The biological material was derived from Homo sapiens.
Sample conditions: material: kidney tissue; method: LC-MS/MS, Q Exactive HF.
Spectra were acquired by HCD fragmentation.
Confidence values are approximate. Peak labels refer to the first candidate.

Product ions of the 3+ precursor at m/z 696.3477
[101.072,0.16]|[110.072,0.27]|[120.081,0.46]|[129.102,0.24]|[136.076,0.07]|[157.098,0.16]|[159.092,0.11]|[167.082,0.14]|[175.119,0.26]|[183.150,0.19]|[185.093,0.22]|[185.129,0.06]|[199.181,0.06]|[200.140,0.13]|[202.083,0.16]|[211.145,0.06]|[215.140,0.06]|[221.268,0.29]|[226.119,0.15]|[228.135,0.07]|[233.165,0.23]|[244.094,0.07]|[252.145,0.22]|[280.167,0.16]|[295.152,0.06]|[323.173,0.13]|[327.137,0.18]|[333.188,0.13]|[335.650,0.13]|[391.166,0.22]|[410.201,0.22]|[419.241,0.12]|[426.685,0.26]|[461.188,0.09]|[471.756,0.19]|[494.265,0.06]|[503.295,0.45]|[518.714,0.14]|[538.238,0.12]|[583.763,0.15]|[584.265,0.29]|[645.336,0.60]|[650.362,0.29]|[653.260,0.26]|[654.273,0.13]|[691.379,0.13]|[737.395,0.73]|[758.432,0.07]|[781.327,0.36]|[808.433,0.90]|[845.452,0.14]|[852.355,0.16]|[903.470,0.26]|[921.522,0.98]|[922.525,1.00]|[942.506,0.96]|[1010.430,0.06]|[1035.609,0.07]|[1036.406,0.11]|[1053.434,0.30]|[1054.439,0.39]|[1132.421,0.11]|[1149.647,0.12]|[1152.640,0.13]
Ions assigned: 175.119 [y1], 333.188 [y3], 503.295 [y5], 650.362 [y6], 737.395 [y7], 808.433 [y8], 921.522 [y9], 295.152 [b2], 538.238 [b5], 653.260 [b6], 327.137 [b6²⁺], 781.327 [b7], 391.166 [b7²⁺], 852.355 [b8], 426.685 [b8²⁺], 1053.434 [b10], 583.763 [b11²⁺], 1036.406 [b10-NH3], 518.714 [b10-NH3²⁺], 185.129 [int LA], 200.140 [int NI-CO], 202.083 [int SN], 228.135 [int NI], 244.094 [int DQ], 101.072 [imm. Q], 110.072 [imm. H], 120.081 [imm. F], 922.525 [y9 M+1], 1054.439 [b10 M+1]
Peptide matches:
  HR(+0.98)GDADQASNILASFGLSAR [70%]
  HRGDADQ(+0.98)ASNILASFGLSAR [30%]
Too few site-determining ions to place the modification firmly.
Protein: Matrin-3 (MATR3, P43243); Protein positions: 101-120; Observed mass: 2086.021 Da